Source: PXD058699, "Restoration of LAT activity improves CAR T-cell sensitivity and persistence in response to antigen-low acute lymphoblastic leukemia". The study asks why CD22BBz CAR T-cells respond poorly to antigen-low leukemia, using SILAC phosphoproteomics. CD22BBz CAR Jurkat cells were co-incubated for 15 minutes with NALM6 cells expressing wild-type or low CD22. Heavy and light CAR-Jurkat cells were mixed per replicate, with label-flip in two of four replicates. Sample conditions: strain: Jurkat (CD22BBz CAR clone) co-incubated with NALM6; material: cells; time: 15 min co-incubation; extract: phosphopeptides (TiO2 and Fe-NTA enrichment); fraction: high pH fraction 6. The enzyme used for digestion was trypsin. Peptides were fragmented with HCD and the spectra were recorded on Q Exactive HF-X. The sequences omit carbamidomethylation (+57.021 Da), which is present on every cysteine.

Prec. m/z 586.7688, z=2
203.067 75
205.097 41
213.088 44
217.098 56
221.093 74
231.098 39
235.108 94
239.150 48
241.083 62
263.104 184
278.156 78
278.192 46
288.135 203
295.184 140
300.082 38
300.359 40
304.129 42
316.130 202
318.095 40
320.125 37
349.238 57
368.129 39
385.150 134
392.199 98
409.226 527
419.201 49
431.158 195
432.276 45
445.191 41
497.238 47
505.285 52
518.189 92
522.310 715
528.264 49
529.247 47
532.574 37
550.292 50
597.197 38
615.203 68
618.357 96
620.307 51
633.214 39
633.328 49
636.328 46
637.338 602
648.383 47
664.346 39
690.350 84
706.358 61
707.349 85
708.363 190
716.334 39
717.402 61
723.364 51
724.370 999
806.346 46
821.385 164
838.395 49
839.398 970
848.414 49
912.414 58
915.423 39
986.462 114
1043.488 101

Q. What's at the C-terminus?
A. It is arginine (R).

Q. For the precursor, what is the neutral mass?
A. The expression (m/z − 1.00728) × 2 evaluates to 1171.523 Da.

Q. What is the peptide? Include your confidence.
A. EGFDSDINNR[Label:13C(6)] (confident)

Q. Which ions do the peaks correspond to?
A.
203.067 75 internal DS
205.097 41 internal GF
213.088 44 ?
217.098 56 ?
221.093 74 ?
231.098 39 ?
235.108 94 internal FD-28
239.150 48 ?
241.083 62 ?
263.104 184 internal FD
278.156 78 y2-17
278.192 46 ?
288.135 203 ?
295.184 140 y2
300.082 38 internal DSD-18
300.359 40 ?
304.129 42 ?
316.130 202 b3-18
318.095 40 internal DSD
320.125 37 internal GFD
349.238 57 ?
368.129 39 ?
385.150 134 ?
392.199 98 y3-17
409.226 527 y3
419.201 49 ?
431.158 195 b4-18
432.276 45 ?
445.191 41 ?
497.238 47 ?
505.285 52 y4-17
518.189 92 b5-18
522.310 715 y4
528.264 49 ?
529.247 47 ?
532.574 37 ?
550.292 50 ?
597.197 38 ?
615.203 68 ?
618.357 96 ?
620.307 51 y5-17
633.214 39 b6-18
633.328 49 ?
636.328 46 ?
637.338 602 y5
648.383 47 ?
664.346 39 ?
690.350 84 ?
706.358 61 y6-18
707.349 85 y6-17
708.363 190 ?
716.334 39 ?
717.402 61 ?
723.364 51 ?
724.370 999 y6
806.346 46 ?
821.385 164 y7-18
838.395 49 ?
839.398 970 y7
848.414 49 ?
912.414 58 ?
915.423 39 ?
986.462 114 y8
1043.488 101 y9

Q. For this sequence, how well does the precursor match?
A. m/z (calc) = 586.7673; error = +2.5 ppm.

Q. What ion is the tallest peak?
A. m/z 724.370 = y6; the last 6 residues (SDINNR), charge 1+.

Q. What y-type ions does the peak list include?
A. y2, y3, y4, y5, y6, y7, y8 and y9.

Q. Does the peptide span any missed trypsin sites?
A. Missed cleavages: none.